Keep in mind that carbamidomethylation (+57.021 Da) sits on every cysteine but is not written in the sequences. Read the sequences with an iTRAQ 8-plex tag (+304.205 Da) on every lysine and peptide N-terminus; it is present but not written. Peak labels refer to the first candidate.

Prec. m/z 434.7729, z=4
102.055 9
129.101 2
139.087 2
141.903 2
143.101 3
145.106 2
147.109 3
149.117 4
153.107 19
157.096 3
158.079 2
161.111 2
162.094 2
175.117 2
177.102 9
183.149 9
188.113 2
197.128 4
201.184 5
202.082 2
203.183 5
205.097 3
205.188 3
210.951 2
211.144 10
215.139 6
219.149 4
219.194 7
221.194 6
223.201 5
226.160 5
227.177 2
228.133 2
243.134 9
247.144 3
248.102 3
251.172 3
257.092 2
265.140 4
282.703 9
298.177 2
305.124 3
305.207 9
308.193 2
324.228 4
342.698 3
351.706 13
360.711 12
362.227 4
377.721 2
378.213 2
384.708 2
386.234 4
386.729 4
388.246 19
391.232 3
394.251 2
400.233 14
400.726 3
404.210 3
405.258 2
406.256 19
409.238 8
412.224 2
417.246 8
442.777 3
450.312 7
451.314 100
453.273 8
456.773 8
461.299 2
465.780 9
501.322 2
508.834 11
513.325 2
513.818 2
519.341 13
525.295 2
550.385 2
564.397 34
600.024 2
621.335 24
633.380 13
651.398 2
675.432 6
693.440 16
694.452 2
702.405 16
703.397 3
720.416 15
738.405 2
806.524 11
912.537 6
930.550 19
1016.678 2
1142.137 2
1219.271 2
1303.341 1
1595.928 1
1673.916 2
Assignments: 451.314 -> y1, 226.160 -> y1++, 564.397 -> y2, 282.703 -> y2++, 693.440 -> y3, 806.524 -> y4, 508.834 -> y6++, 406.256 -> b1, 519.341 -> b2, 633.380 -> b3, 720.416 -> b4, 930.550 -> b6, 675.432 -> y3-H2O, 702.405 -> b4-H2O, 703.397 -> b4-NH3, 912.537 -> b6-H2O, 183.149 -> int(PL-CO), 202.082 -> int(NS), 211.144 -> int(PL), 215.139 -> int(LE-CO), 228.133 -> int(LN), 243.134 -> int(LE), 324.228 -> int(PLL), 102.055 -> E immonium
Leading candidate: TLNSPLLEIK (very strong, 99%)
PTMs: only the fixed ones; Formula: C65[13C]14H138N18[15N]2O22; Theoretical neutral mass: 1735.0705 Da; Precursor error: -4.6 ppm; Share of listed intensity explained: 51%; Bond coverage: 8 of 9; Species: Phaeodactylum tricornutum

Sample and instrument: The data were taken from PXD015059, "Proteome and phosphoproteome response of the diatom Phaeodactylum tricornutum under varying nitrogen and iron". Sampled organism(s): Phaeodactylum tricornutum. Digested with trypsin. Mass spectrometer: LTQ Orbitrap Velos.